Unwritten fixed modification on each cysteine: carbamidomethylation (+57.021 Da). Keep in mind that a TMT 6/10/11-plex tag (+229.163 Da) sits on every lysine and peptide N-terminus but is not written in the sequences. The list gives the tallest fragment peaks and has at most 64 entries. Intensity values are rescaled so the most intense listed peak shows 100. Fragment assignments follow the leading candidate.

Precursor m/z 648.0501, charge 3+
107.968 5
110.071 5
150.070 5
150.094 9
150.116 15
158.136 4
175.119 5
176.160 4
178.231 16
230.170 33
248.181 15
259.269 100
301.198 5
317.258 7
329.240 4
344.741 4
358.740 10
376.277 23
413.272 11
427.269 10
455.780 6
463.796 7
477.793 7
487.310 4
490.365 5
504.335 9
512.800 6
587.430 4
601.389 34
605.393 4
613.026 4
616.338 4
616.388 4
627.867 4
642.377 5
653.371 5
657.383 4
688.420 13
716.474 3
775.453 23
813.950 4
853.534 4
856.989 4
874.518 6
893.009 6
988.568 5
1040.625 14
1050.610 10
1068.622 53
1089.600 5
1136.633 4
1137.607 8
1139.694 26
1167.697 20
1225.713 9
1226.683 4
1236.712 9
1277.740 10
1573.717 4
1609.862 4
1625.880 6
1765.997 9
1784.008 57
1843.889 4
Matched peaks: immonium H = 110.071, cleaved tag = 230.170, y3^2+ = 301.198, b2^2+ = 358.740, y1 = 376.277, b3^2+ = 427.269, b4^2+ = 477.793, y2-17 = 487.310, y2 = 504.335, b1 = 587.430, y3 = 601.389, b7^2+ = 627.867, parent-17^3+ = 642.377, y4 = 688.420, b2 = 716.474, y5 = 775.453, b3 = 853.534, y6 = 874.518, y7 = 988.568, a5 = 1040.625, b5-18 = 1050.610, b5 = 1068.622, a6 = 1139.694, b6 = 1167.697, b7-18 = 1236.712
Proposed peptide: KEHTNVSSPQK (99%)
Formula: C76[13C]12H147N20[15N]3O25
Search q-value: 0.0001
Protein: Small ribosomal subunit protein uS12 (rpsL, P21472)
Observed mass: 1941.128 Da

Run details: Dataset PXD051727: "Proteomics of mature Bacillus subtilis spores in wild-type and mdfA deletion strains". Sampled organism(s): Bacillus subtilis PY79. Conditions of this sample: strain: PY79; material: mature spores; extract: high pH reversed-phase peptide fraction; fraction: 5. Proteolytic enzyme: trypsin. Spectra from Orbitrap Fusion.